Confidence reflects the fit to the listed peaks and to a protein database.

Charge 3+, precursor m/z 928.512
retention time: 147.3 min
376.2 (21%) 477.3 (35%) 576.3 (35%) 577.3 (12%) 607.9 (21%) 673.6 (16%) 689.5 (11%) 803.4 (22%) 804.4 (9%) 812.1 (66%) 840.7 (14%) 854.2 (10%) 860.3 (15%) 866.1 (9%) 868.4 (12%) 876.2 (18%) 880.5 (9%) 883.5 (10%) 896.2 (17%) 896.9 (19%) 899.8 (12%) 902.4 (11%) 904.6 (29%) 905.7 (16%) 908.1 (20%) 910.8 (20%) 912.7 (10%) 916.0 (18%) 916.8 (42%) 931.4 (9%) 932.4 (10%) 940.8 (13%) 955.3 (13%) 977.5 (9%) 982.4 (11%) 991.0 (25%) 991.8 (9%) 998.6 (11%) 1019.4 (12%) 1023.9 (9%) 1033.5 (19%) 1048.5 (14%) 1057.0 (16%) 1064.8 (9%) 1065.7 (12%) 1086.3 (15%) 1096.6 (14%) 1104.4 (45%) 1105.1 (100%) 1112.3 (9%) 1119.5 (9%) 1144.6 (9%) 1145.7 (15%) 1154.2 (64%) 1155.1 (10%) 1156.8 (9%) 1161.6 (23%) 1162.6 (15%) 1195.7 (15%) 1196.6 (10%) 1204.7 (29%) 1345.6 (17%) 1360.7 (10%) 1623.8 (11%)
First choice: (+229.16)-NQM(+15.99)QIASTLLNYGAETNIVTK(+229.16)
Est. probability: 0.90
Calculated monoisotopic mass: 2782.4941 Da
Protein: Ankyrin-2 (ANK2, Q01484)
Measured neutral mass: 2782.514 Da
Residues the ladder does not order: N1-Q2, M3-I5, N11-Y12
Peak annotations: [(376.2, "y1"), (477.3, "y2"), (576.3, "y3"), (577.3, "y3 13C"), (673.6, "b10(2+)"), (689.5, "y4"), (803.4, "y5"), (804.4, "y5 13C"), (812.1, "b12(2+)"), (840.7, "b13(2+)"), (860.3, "b5"), (876.2, "b14(2+)"), (883.5, "y14(2+)"), (904.6, "y6"), (905.7, "y6 13C"), (931.4, "b6"), (991.0, "b16(2+)"), (1033.5, "y7"), (1048.5, "b17(2+)"), (1105.1, "b18(2+)"), (1119.5, "b8"), (1144.6, "y9-NH3"), (1154.2, "b19(2+)"), (1156.8, "y19(2+)"), (1161.6, "y9"), (1162.6, "y9 13C"), (1195.7, "b20-H2O(2+)"), (1204.7, "b20(2+)"), (1345.6, "b10")]

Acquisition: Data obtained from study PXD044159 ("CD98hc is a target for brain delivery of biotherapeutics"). This one is from Homo sapiens. Digest: trypsin. Spectra from Orbitrap Fusion, fragmentation method CID. Fragment masses are of low resolution, good to about 0.5 m/z.